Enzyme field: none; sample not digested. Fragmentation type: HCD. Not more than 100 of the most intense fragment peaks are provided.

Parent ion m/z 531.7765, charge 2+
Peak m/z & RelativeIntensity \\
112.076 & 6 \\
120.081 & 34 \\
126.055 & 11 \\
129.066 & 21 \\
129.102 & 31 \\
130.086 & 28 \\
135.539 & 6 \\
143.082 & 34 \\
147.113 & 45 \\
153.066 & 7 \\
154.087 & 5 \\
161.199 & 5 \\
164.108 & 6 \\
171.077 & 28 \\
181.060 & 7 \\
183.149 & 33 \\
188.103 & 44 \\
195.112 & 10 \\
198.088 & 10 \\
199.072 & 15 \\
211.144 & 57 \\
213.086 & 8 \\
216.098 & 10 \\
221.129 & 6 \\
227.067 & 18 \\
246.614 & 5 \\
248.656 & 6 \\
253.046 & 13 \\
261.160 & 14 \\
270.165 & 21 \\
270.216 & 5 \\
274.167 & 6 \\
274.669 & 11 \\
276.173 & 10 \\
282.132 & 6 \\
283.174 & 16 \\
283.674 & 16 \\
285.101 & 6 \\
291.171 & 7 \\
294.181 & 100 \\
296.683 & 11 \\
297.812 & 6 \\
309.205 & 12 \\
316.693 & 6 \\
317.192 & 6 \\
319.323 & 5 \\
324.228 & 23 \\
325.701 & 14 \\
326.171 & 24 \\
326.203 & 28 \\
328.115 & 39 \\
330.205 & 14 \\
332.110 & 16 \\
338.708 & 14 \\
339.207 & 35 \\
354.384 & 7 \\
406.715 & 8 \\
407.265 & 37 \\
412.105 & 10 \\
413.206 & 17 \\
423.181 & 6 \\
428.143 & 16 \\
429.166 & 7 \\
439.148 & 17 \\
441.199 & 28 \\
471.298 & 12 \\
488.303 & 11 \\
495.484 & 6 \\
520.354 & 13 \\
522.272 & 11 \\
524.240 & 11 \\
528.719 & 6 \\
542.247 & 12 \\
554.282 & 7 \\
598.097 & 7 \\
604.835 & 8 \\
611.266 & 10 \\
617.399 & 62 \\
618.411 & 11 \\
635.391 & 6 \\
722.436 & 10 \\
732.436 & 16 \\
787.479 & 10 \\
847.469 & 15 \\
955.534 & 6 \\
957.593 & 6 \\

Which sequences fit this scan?
NTDDPLIFK
Confidence: very high, 99%
Alternatives: none found

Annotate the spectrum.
{"imm. F": 120.081, "y1-H2O": 129.102, "y1-NH3": 130.086, "y1": 147.113, "a2": 188.103, "b2-H2O": 198.088, "b2-NH3": 199.072, "b2": 216.098, "y2": 294.181, "y5 2+": 309.205, "PLI internal": 324.228, "DPL internal": 326.171, "DDP internal": 328.115, "TDD internal": 332.110, "y3": 407.265, "b4-H2O": 428.143, "DDPL internal": 441.199, "PLIF internal": 471.298, "y4": 520.354, "y5": 617.399, "y6": 732.436}